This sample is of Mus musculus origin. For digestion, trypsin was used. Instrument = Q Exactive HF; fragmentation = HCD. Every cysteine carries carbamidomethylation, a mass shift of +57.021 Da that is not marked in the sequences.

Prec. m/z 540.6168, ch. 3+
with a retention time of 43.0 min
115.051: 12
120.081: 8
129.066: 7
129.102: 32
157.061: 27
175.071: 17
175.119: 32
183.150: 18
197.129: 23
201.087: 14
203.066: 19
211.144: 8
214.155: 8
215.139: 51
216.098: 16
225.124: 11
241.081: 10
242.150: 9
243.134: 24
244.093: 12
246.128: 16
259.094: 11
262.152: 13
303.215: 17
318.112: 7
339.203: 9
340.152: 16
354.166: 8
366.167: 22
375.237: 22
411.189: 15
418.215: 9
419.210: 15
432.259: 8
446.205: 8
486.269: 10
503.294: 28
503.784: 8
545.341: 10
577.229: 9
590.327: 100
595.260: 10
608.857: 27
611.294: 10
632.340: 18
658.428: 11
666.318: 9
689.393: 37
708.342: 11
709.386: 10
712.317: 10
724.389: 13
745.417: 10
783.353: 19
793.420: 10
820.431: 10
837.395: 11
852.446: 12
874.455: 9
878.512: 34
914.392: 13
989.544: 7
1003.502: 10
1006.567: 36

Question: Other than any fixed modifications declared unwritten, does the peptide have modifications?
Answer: Nope.

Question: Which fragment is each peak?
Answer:
a2	175.071
y1	175.119
b2	203.066
y2	303.215
PIQ internal	339.203
y3	432.259
y8(2+)	503.784
y4	545.341
y10(2+)	608.857
y5	658.428
y13(2+)	709.386
y7	878.512
y8-17	989.544
y8	1006.567

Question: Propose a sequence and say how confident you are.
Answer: SDGGSPIQGYIIEKR
Confidence: secure, 99%

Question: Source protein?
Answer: Titin (Ttn, A2ASS6), residues 17109 to 17123.

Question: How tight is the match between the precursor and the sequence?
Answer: The theoretical m/z is 540.6178, which gives an error of -1.8 ppm.

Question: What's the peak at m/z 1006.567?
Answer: m/z 1006.567: y8, the last 8 residues (QGYIIEKR), charge 1+.

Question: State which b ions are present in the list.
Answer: b2.